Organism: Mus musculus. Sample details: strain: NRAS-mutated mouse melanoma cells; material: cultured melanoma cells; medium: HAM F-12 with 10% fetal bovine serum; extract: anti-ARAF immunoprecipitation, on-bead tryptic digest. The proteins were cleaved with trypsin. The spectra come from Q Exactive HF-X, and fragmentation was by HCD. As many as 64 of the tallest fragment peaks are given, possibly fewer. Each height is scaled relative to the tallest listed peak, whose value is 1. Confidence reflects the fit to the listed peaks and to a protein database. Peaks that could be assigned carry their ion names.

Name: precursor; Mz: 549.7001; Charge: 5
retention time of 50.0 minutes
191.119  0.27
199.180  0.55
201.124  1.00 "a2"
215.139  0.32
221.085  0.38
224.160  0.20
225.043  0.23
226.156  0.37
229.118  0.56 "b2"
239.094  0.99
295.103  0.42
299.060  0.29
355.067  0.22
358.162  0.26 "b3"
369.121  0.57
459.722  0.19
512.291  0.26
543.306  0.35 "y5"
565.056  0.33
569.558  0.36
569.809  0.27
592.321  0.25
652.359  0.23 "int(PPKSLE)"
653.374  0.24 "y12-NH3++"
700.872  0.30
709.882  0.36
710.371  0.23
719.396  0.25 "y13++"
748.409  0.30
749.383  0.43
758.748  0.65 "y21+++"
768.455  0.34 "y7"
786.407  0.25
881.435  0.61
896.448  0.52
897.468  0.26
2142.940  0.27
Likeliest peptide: VEELPPKSLEQGDETPKVPKPDALK
Estimated probability: 90%
PTMs: none
Molecular formula: C122H202N30O41
Calculated mass: 2743.4644 Da
Share of listed intensity explained: 28%
Cleavages seen: 6 of 24
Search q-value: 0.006
From protein: Protein PRRC2A (Prrc2a, Q7TSC1)
Residues: 960-984
Protein's organism: Mus musculus
Neutral mass: 2743.464 Da
Order not shown by the fragments: V1-E2, P5-G12, D13-V18, P19-K20, P21-K25